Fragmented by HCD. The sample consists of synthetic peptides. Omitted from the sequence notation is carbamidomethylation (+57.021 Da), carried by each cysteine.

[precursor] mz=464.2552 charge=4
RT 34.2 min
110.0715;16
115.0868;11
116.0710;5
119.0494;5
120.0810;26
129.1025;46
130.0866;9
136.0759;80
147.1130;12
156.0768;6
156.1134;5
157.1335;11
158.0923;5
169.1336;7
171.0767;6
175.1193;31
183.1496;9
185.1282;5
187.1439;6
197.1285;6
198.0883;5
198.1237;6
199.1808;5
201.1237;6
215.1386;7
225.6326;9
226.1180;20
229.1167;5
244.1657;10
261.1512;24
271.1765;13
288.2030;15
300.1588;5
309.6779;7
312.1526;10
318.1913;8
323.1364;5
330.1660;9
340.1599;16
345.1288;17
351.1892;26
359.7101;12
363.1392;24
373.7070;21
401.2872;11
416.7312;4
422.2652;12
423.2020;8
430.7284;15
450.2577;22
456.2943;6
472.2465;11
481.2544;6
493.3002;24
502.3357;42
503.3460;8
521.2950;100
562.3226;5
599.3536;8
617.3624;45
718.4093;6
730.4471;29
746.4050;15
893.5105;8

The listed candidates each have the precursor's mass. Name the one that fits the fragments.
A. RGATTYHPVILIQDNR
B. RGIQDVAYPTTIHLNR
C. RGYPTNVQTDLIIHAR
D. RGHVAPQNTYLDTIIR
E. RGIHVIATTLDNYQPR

Answer: D
How many b and y ions does each candidate match? 1 for A, 1 for B, 1 for C, 17 for D and 1 for E.

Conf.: near certain
Fragment assignments: 521.2950: b5, 136.0759: imm. Y, 617.3624: y5, 502.3357: y4, 175.1193: y1, 730.4471: y6, 351.1892: b3, 493.3002: a5, 261.1512: b5(2+), 450.2577: b4, 373.7070: b7(2+), 226.1180: PQ internal, 340.1599: PQN internal, 110.0715: imm. H, 746.4050: b7, 430.7284: b8(2+), 288.2030: y2, 271.1765: y2-NH3, 422.2652: a4, 401.2872: y3, 472.2465: b9-H2O(2+), 225.6326: b4(2+), 330.1660: LDT internal, 599.3536: y5-H2O, 893.5105: y7, 215.1386: TI internal, 309.6779: b6(2+), 201.1237: LD-CO internal, 198.1237: PQ-CO internal, 718.4093: a7, 197.1285: TI-H2O internal, 187.1439: TI-CO internal, 481.2544: b9(2+), 229.1167: LD internal, 158.0923: y1-NH3